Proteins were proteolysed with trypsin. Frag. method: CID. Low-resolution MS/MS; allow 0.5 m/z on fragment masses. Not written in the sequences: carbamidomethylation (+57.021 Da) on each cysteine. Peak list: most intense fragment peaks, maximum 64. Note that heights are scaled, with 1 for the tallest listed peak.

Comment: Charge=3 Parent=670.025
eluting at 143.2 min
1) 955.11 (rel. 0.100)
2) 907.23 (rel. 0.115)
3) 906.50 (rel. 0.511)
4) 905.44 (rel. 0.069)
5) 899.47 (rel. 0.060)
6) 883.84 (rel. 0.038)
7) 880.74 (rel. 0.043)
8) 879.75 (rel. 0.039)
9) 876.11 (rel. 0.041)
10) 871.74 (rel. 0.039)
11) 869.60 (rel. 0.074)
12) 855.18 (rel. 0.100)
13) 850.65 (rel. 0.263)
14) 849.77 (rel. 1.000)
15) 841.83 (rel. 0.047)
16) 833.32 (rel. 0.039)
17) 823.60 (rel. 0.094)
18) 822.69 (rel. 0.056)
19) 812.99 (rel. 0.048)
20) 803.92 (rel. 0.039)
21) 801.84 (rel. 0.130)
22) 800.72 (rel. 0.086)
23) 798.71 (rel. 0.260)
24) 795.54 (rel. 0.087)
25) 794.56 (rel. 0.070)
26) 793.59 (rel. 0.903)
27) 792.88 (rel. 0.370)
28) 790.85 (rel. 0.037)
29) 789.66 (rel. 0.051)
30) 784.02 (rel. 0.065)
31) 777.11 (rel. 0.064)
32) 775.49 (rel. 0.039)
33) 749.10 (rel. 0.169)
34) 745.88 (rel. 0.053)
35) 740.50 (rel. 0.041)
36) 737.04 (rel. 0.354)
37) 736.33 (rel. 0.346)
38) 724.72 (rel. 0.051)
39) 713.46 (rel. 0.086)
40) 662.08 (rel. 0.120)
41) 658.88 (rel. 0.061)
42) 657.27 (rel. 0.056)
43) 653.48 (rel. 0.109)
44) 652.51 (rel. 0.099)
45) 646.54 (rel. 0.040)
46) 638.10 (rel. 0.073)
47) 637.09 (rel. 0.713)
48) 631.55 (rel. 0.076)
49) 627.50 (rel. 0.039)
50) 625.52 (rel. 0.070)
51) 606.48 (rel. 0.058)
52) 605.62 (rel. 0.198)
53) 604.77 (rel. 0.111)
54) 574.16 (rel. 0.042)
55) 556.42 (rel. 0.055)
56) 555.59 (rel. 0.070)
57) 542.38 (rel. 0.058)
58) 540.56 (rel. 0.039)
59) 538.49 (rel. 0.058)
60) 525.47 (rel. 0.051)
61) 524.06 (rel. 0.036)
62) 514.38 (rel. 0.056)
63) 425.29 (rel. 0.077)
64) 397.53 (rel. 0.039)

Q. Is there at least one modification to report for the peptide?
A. No modifications to list.

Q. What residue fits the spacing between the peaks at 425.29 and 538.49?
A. The gap equals 113.20 and corresponds to leucine or isoleucine (L/I), which has a residue mass of 113.08.

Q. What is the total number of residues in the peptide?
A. Residue count: 16.

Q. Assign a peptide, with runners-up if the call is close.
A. TPILLFDVWEHAYYLK
Match confidence: 99%

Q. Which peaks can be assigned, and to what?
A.
425.29 → b4
538.49 → b5
604.77 → y9++
653.48 → y10-H2O++
657.27 → y5
736.33 → y11++
792.88 → y12++
793.59 → b13++
899.47 → b8

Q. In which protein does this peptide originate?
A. Superoxide dismutase [Mn/Fe] 2 (sodM, P66830), residues 155 to 170.